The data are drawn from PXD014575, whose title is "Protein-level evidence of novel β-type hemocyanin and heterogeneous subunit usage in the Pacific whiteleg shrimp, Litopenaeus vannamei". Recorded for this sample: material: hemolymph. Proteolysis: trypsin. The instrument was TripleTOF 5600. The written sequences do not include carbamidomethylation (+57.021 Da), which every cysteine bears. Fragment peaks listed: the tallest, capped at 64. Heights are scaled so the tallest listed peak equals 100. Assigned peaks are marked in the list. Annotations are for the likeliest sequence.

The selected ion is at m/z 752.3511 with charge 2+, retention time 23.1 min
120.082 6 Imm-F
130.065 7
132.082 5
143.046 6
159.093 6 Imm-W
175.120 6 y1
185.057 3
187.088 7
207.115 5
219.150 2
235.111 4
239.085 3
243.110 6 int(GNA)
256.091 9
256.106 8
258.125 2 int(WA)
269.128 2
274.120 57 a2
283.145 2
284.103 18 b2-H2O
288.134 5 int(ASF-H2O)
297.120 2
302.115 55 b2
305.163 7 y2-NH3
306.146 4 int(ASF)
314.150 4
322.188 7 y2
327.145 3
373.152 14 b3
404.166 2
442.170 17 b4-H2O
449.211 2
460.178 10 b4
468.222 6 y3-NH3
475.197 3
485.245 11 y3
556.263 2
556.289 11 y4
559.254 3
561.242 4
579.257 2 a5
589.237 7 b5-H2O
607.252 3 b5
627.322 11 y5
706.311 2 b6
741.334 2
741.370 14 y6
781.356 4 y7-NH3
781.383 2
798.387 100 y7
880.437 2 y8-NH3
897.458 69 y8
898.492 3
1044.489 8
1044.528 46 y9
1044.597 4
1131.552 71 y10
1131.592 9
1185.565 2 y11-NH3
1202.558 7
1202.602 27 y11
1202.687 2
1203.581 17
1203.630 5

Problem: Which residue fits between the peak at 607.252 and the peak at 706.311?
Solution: Difference 99.059, in line with valine (V) (residue mass 99.068).

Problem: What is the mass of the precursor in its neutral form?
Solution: Computed: 1502.688 Da. Method: (m/z − 1.00728) × 2.

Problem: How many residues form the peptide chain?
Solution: The peptide is 13 residues long.

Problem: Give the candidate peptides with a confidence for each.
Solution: DWASFVGNAAYFR [confident]

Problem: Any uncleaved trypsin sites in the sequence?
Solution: Zero.

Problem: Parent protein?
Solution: Hemocyanin (A0A1Y0DT76), residues 109 to 121 (shared; other genes: 4).

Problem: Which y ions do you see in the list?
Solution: y1, y2, y3, y4, y5, y6, y7, y8, y9, y10 and y11.

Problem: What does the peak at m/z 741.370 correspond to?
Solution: m/z 741.370: y6, the last 6 residues (NAAYFR), charge 1+.